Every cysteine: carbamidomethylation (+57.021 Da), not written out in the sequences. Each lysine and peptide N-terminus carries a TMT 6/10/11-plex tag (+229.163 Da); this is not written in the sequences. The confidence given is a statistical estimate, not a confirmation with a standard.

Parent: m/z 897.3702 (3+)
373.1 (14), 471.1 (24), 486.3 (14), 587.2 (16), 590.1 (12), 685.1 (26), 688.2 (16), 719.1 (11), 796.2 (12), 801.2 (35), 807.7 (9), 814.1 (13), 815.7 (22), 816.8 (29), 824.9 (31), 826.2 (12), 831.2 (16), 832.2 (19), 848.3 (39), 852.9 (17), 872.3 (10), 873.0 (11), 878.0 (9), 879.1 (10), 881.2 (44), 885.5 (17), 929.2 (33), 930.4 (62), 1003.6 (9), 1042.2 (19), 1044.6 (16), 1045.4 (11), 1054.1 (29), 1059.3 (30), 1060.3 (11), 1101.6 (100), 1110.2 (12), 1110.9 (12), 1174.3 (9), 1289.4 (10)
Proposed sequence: AEEELEEDDDDELDETLS(ph)ER
Match probability: 0.98
Mods: phosphorylation on S18
Molecular formula: C102[13C]4H166N24[15N]O54P
Explained intensity: 62%
Backbone bonds with an ion: 11 of 19
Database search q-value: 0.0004
From protein: Mitochondrial import receptor subunit TOM22 homolog (Tomm22, Q9CPQ3)
Residues: 28-47
Organism: Mus musculus
Neutral mass: 2689.089 Da
Stretches of unproven order: A1-E4, D10-E12, S18-R20
Identified fragments: {"471.1": "y3", "685.1": "y5", "814.1": "y6", "929.2": "y7", "1042.2": "y8", "688.2": "b4", "801.2": "b5", "1059.3": "b7", "1174.3": "b8", "1289.4": "b9", "824.9": "b12++", "1003.6": "b15++", "1054.1": "b16++", "1110.2": "b17++", "587.2": "y5-H3PO4", "796.2": "y6-H2O", "831.2": "y7-H3PO4", "815.7": "b12-H2O++", "1101.6": "b17-H2O++", "872.3": "b13-H2O++ or y14-NH3++", "881.2": "b13++ or y14++", "1060.3": "b7 iso1"}

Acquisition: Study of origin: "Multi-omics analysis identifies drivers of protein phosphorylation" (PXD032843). The sample was taken from Mus musculus. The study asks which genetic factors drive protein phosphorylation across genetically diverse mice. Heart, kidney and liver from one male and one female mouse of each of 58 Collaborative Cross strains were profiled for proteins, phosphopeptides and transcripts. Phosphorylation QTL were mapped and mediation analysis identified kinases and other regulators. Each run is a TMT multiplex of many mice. Urea lysis, reduction/alkylation, Lys-C/trypsin digestion, TMT16plex (heart, kidney) or TMT11plex (liver) labelling with pooled reference channel, Fe-NTA phosphopeptide enrichment; nanoLC on Orbitrap Eclipse/Lumos, SPS-MS3, FAIMS. Proteolysis was carried out with trypsin. Fragmentation type: CID. Fragment masses are of low resolution, good to about 0.5 m/z.